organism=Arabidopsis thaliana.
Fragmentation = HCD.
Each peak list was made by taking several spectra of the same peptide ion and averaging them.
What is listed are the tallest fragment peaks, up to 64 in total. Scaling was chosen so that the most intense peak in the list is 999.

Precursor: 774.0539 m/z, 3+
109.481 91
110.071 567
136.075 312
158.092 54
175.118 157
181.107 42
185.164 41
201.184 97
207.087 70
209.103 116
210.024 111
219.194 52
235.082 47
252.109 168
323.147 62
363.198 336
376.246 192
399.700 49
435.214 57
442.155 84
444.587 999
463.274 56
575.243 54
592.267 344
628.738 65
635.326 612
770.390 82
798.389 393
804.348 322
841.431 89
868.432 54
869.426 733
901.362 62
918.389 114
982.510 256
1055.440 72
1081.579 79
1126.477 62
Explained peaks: 175.118 y1+ | 363.198 y3+ | 592.267 y5+ | 804.348 y7+ | 918.389 y8+ | 1055.440 y9+ | 1126.477 y10+ | 376.246 b1+ | 463.274 b2+ | 635.326 b4+ | 798.389 b5+ | 869.426 b6+ | 982.510 b7+ | 1081.579 b8+ | 158.092 y1-NH3+ | 575.243 y5-NH3+ | 901.362 y8-NH3+ | 770.390 a5+ | 841.431 a6+ | 181.107 internal AH-CO | 209.103 internal AH | 252.109 internal HN | 323.147 internal AHN | 442.155 internal PDND | 110.071 immonium H | 136.075 immonium Y
Best candidate: [iTRAQ8plex]-ASGDYAIVIAHNPDNDTSR [99%]
Chemical formula: C91[13C]7H154N29[15N]O35; Cleavages seen: 14 of 18; Protein match: Large ribosomal subunit protein uL2x (RPL8C, Q42064); Residues: 129-147; Protein's organism: Arabidopsis thaliana